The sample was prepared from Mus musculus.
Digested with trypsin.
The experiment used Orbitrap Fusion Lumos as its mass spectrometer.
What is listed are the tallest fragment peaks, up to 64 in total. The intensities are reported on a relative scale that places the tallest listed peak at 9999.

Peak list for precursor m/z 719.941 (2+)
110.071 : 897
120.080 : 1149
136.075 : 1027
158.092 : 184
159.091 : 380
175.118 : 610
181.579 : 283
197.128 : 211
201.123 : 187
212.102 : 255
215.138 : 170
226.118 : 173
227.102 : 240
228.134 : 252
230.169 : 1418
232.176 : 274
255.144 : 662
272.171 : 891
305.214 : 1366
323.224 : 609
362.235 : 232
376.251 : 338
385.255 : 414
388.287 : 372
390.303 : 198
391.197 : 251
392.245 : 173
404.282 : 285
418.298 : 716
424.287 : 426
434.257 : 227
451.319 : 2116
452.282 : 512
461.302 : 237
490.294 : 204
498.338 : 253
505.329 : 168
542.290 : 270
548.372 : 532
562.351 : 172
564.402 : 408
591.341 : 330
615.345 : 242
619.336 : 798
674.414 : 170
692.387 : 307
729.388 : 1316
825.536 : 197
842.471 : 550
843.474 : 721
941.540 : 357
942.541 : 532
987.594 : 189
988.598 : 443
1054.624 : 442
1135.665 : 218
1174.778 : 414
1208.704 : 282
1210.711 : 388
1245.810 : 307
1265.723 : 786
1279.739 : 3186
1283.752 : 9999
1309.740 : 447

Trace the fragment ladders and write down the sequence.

The precursor m/z of 719.941 at charge 2+ translates to a neutral mass of 1437.867 Da.

y series (read from the C-terminus; start 19.018, water plus a proton):
y1 175.118: +156.100 = R
y2 272.171: +97.053 = P
y3 385.255: +113.084 = L/I
y4 498.338: +113.083 = L/I
y 987.594: +489.256 = an unassigned stretch
The gap from the last y ion to the whole peptide (MH+) is 451.28, which corresponds to F with the terminal +304.21

Here is the b series, read from the N-terminus and starting from a proton (1.007):
b1 452.282: +451.275 = F with the terminal +304.21
b2 615.345: +163.063 = Y
b3 729.388: +114.043 = N
b4 842.471: +113.083 = L/I
b5 941.540: +99.069 = V
b6 1054.624: +113.084 = L/I
Between the last b ion and the whole peptide (MH+ - H2O): 366.24 = an unassigned stretch

The peptide that matches is [TMTpro]-FYNLVLLPR, with a calculated mass of 1437.867 Da. The steps do not tell L from I, so the letters chosen there are not shown by the ladders.

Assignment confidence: 99%
Annotation: 120.080 immonium F, 136.075 immonium Y, 158.092 y(1)-NH3, 175.118 y(1), 255.144 y(2)-NH3, 272.171 y(2), 305.214 intact tag, 385.255 y(3), 391.197 int(YNL), 424.287 a(1), 452.282 b(1), 498.338 y(4), 615.345 b(2), 729.388 b(3), 842.471 b(4), 941.540 b(5), 987.594 y(8), 1054.624 b(6)